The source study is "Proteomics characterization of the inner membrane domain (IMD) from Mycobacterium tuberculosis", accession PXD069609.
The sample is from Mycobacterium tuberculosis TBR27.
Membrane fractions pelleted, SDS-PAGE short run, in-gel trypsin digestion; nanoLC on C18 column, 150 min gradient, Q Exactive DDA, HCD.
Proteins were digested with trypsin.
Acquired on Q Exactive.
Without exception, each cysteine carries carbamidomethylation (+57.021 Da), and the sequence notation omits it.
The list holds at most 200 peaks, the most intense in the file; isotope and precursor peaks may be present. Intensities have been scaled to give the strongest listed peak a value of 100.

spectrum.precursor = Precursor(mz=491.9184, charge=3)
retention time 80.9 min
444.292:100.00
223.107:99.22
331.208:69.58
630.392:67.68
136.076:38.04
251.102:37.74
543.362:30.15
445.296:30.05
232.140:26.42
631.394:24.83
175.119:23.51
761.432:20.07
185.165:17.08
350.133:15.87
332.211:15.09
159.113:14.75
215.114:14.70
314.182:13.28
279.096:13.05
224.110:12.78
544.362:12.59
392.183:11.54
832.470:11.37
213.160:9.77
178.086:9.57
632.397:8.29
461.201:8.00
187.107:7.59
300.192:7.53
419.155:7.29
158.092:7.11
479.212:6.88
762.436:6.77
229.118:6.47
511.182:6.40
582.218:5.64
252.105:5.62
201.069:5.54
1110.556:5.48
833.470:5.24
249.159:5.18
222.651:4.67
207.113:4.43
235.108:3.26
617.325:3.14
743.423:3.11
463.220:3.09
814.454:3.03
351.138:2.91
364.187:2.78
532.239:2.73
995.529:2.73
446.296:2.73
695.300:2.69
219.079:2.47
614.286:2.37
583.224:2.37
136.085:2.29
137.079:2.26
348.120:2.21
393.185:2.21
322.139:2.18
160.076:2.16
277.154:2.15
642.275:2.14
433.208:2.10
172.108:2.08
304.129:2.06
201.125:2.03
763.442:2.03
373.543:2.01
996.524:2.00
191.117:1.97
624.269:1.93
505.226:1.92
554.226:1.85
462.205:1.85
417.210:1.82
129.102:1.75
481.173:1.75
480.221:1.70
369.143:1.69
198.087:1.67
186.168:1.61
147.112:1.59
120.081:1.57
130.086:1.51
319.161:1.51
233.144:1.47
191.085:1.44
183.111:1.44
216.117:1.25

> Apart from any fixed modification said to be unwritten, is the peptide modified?
No modification to report.

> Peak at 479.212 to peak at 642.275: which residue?
The spacing comes out at 163.063. That corresponds to tyrosine (Y), residue mass 163.063.

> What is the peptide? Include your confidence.
SYIDYAMSVIVGR
P(correct): 0.99

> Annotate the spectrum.
444.292 -> y4, 223.107 -> a2, 331.208 -> y3, 630.392 -> y6, 136.076 -> imm Y, 251.102 -> b2, 543.362 -> y5, 445.296 -> y4 iso1, 232.140 -> y2, 631.394 -> y6 iso1, 175.119 -> y1, 761.432 -> y7, 185.165 -> internal VI-CO, 350.133 -> internal DYA, 332.211 -> y3 iso1, 159.113 -> internal SV-CO, 215.114 -> y2-NH3, 314.182 -> y3-NH3, 279.096 -> internal DY, 224.110 -> a2 iso1, 544.362 -> y5 iso1, 392.183 -> internal YID, 832.470 -> y8, 213.160 -> internal VI, 632.397 -> y6 iso2, 461.201 -> b4-H2O, 187.107 -> internal SV, 300.192 -> internal SVI, 158.092 -> y1-NH3, 479.212 -> b4, 762.436 -> y7 iso1, 229.118 -> internal ID, 252.105 -> b2 iso1, 201.069 -> internal MS-H2O, 1110.556 -> y10, 833.470 -> y8 iso1, 249.159 -> internal YI-CO, 222.651 -> y4²⁺, 207.113 -> internal YA-CO, 235.108 -> internal YA, 743.423 -> y7-H2O, 463.220 -> internal IDYA, 814.454 -> y8-H2O, 351.138 -> internal DYA iso1, 364.187 -> b3, 995.529 -> y9, 446.296 -> y4 iso2, 695.300 -> b6-H2O, 219.079 -> internal MS, 614.286 -> a5, 137.079 -> imm Y iso1, 393.185 -> internal YID iso1, 277.154 -> internal YI, 642.275 -> b5, 201.125 -> internal ID-CO, 763.442 -> y7 iso2, 996.524 -> y9 iso1, 624.269 -> b5-H2O, 462.205 -> b4-H2O iso1, 481.173 -> internal DYAM, 480.221 -> b4 iso1, 186.168 -> internal VI-CO iso1, 233.144 -> y2 iso1, 191.085 -> internal MS-CO, 216.117 -> y2-NH3 iso1

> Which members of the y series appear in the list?
y1, y2, y3, y4, y5, y6, y7, y8, y9 and y10.